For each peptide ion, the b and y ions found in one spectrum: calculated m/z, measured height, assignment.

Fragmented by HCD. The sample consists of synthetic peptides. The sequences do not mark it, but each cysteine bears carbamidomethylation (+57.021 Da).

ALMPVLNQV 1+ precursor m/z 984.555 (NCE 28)
(185.128,6) <b2>
(246.145,10) <y2>
(316.169,8) <b3>
(360.188,12) <y3>
(413.222,9) <b4>
(473.272,14) <y4>
(512.290,22) <b5>
(572.340,2) <y5>
(625.374,20) <b6>
(669.393,100) <y6>
(739.417,9) <b7>
(800.433,19) <y7>
(867.476,11) <b8>

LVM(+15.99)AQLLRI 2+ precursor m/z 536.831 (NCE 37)
(132.102,61) <y1>
(213.160,56) <b2>
(288.203,43) <y2>
(401.287,35) <y3>
(514.371,46) <y4>
(642.430,34) <y5>
(713.467,100) <y6>
(860.502,71) <y7>

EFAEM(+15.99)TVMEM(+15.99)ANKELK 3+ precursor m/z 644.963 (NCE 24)
(147.113,27) <y1>
(260.197,22) <y2>
(277.118,12) <b2>
(348.155,5) <b3>
(425.229,4) <y7++>
(489.750,9) <y8++>
(555.270,31) <y9++>
(604.804,27) <y10++>
(655.328,76) <y11++>
(728.846,99) <y12++>
(793.367,68) <y13++>
(828.886,100) <y14++>
(902.420,5) <y15++>
(978.492,5) <y8>
(1109.533,7) <y9>

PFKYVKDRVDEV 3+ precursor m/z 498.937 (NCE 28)
(118.086,18) <y1>
(245.128,11) <b2>
(318.181,2) <b5++>
(373.223,7) <b3>
(382.229,9) <b6++>
(430.727,6) <y7++>
(439.742,3) <b7++>
(480.261,2) <y8++>
(517.793,4) <b8++>
(536.287,7) <b4>
(561.793,14) <y9++>
(617.325,12) <y5>
(624.840,27) <b10++>
(625.841,63) <y10++>
(635.355,5) <b5>
(689.362,61) <b11++>
(699.375,100) <y11++>
(732.352,27) <y6>
(860.447,19) <y7>
(959.516,9) <y8>
(1122.579,12) <y9>

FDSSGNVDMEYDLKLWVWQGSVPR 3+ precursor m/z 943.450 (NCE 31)
(175.119,20) <y1>
(186.124,4) <y3++>
(263.103,55) <b2>
(272.172,41) <y2>
(350.135,17) <b3>
(371.240,9) <y3>
(515.294,41) <y5>
(643.352,37) <y6>
(678.383,17) <y11++>
(707.299,9) <b7>
(829.432,100) <y7>
(873.970,8) <y14++>
(928.500,74) <y8>
(938.491,11) <y15++>
(1061.525,30) <y17++>
(1111.059,10) <y18++>
(1114.579,96) <y9>
(1168.081,11) <y19++>
(1196.591,23) <y20++>
(1227.663,89) <y10>
(1240.107,10) <y21++>
(1283.623,21) <y22++>
(1355.758,33) <y11>
(1746.933,8) <y14>

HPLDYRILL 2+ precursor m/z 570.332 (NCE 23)
(132.102,1) <y1>
(235.119,39) <b2>
(245.186,1) <y2>
(348.203,2) <b3>
(391.701,1) <b6++>
(448.243,2) <b7++>
(463.230,10) <b4>
(501.803,100) <y8++>
(504.785,12) <b8++>
(677.434,23) <y5>
(792.461,11) <y6>
(895.478,1) <b7>
(905.545,40) <y7>
(1002.598,53) <y8>